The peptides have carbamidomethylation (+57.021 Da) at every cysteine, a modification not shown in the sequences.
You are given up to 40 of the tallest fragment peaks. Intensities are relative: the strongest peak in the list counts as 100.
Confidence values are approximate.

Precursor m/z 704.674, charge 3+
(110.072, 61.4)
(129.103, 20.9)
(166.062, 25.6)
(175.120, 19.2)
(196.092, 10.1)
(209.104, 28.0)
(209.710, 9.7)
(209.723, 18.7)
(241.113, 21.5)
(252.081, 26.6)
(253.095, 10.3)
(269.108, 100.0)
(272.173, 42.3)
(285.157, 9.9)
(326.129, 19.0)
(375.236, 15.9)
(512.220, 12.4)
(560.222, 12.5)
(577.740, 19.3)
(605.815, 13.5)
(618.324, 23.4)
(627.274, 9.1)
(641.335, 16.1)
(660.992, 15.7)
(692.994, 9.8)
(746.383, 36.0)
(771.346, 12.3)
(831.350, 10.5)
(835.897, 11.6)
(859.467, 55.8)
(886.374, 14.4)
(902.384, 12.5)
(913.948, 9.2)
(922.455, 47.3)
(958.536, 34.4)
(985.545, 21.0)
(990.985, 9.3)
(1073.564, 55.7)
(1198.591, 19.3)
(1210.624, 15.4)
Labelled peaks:
175.120 → y1 +R
375.236 → y3 +SL
618.324 → y5 +NE
746.383 → y6 +Q
859.467 → y7 +L
958.536 → y8 +V
1073.564 → y9 +D
1210.624 → y10 +H
605.815 → y10++
641.335 → y11++ +A
922.455 → y16++
990.985 → y17++ +H
660.992 → y17+++
269.108 → b2 +MH
326.129 → b3 +G
831.350 → b7
902.384 → b8 +A
577.740 → b10++ +HD
627.274 → b11++ +V
835.897 → y14-NH3++
913.948 → y16-NH3++
241.113 → a2
209.104 → internal AH
253.095 → internal HD
285.157 → internal GVQ
110.072 → immonium H
Candidate: MHGVQYDAHDVLQNESLR, 99%
Modified residues: none; Formula: C89H138N28O30S; Explained intensity: 73%; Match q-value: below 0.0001; Order not fixed by the main ion series: V4-D7, N14-E15, S16-L17

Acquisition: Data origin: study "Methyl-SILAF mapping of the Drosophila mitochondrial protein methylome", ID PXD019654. The sample comes from Drosophila melanogaster. The digest was prepared with trypsin. How were the ions fragmented? By HCD.